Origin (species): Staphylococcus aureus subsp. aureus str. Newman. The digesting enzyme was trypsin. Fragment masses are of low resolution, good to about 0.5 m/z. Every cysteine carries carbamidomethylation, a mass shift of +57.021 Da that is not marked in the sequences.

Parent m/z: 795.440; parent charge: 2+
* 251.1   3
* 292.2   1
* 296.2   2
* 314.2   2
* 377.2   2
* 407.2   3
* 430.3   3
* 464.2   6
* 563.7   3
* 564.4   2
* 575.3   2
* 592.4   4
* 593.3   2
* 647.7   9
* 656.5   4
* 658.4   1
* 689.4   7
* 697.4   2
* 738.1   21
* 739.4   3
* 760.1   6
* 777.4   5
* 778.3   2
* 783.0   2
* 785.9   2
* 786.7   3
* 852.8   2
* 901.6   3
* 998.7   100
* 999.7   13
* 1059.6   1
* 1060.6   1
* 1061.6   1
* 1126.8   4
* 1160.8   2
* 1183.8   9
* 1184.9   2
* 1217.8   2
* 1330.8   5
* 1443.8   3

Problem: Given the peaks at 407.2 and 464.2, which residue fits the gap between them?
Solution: The gap equals 57.0 and corresponds to glycine (G), which has a residue mass of 57.0.

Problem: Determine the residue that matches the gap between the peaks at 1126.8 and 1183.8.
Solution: Here the gap is 57.0, a match for glycine (G) with its residue mass of 57.0.

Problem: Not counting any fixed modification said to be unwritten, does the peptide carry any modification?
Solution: None to report.

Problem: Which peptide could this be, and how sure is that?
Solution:
#1 DYQGKPLVCVGILK 99%

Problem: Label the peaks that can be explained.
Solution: 998.7 y9, 738.1 y13++, 999.7 y9 isotope, 1183.8 y11, 647.7 y12-H2O++, 464.2 b4, 1330.8 b12, 656.5 y12++, 1126.8 y10, 1443.8 b13, 251.1 a2, 786.7 precursor-H2O++, 407.2 b3, 430.3 y4, 1217.8 b11, 1184.9 y11 isotope, 575.3 b5-NH3, 564.4 a5, 1061.6 b9

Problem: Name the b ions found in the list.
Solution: b3, b4, b9, b11, b12 and b13.